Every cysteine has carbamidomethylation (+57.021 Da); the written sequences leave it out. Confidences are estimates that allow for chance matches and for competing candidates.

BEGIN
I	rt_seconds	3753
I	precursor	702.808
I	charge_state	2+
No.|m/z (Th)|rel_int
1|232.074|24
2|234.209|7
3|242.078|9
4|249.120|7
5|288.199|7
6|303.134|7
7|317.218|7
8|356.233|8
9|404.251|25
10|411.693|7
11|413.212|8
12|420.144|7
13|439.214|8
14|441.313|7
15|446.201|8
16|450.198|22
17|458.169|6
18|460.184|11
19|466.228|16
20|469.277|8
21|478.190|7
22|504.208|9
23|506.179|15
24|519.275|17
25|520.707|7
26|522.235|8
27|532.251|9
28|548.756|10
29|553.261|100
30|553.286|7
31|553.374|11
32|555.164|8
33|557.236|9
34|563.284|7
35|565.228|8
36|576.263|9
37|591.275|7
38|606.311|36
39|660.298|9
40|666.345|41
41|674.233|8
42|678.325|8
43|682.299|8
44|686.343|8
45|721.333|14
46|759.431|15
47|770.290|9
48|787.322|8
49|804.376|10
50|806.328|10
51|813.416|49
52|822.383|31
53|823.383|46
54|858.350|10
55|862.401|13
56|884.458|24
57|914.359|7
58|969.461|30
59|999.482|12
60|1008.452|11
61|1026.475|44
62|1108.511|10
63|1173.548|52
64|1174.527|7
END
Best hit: ACFGFTDSDSIGK
Assignment confidence: near certain
Calculated monoisotopic mass: 1403.6027 Da
Share of listed intensity explained: 32%
Backbone bonds with an ion: 9 of 12
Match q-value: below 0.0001
From protein: Tryptophan--tRNA ligase, cytoplasmic (wrs1, Q09692)
Residues: 191-203
Order not shown by the fragments: A1-C2, I11-K13
Fragment assignments: 317.218 = y3, 404.251 = y4, 519.275 = y5, 606.311 = y6, 721.333 = y7, 822.383 = y8, 411.693 = y8^2+, 969.461 = y9, 1026.475 = y10, 1173.548 = y11, 232.074 = b2, 804.376 = y8-H2O, 1008.452 = y10-H2O, 565.228 = b5-H2O

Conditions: The specimen is from Schizosaccharomyces pombe 927. Anti-cMyc immunoprecipitation from mitochondria (Mg2+), short SDS-PAGE migration, Coomassie staining, in-gel trypsin digestion; nanoElute C18 Aurora column 100 min gradient, timsTOF Pro PASEF DDA, m/z 100-1700. Conditions of this sample: material: mitochondria; extract: anti-cMyc immunoprecipitate. For digestion, trypsin was used. The mass spectrometer used for acquisition was timsTOF Pro.